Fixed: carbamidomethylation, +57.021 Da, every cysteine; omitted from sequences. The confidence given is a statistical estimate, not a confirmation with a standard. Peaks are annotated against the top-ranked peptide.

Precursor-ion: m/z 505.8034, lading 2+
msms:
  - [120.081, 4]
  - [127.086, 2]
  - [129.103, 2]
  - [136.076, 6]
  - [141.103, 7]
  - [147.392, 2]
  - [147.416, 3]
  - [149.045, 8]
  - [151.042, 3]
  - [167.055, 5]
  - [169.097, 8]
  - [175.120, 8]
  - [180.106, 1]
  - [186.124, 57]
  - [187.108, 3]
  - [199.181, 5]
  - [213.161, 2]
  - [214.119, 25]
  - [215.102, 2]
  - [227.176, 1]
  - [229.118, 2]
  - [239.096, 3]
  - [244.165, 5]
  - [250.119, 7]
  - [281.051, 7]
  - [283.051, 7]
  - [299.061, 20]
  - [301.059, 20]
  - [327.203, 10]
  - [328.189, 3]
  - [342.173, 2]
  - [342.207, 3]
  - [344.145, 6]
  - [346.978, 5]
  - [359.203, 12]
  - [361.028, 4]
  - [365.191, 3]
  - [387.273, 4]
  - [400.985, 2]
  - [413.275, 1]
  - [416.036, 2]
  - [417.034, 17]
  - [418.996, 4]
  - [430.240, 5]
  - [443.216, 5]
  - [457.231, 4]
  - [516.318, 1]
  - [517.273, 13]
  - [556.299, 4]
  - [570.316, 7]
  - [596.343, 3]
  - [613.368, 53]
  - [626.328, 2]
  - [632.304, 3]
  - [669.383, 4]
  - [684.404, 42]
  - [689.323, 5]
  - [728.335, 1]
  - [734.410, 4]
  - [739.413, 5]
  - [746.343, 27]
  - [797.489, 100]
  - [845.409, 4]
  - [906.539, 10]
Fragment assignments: y(1) +R (175.120), y(3) +LV (387.273), y(4) +E (516.318), y(5) +P (613.368), y(6) +A (684.404), y(7) +L (797.489), b(2) +NV (214.119), b(3) +L (327.203), y(5)-17 (596.343), a(2) (186.124), AP-28 internal (141.103), AP internal (169.097), VL internal (213.161)
Ranking:
1. NVLAPELVR - 99%
Modified residues: none | Chemical formula: C45H79N13O13 | Precursor mass error: +0.2 ppm | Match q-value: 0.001 | Source protein: Importin-11 isoform X1 (LOC113503327, A0A7E5WLI0) | Position in protein: 424-432 | Order not shown by the fragments: N1-V2, L7-V8

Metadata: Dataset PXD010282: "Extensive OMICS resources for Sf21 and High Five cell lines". Species listed for the study: Spodoptera frugiperda and Trichoplusia ni. Sample details: strain: High Five; material: cells; extract: tryptic peptides, high pH reversed-phase prefractionated; method: MaxQuant Andromeda peak list, HCD FTMS. For digestion, trypsin was used. Processing: isotope clusters collapsed and converted to charge 1; other peaks left as measured.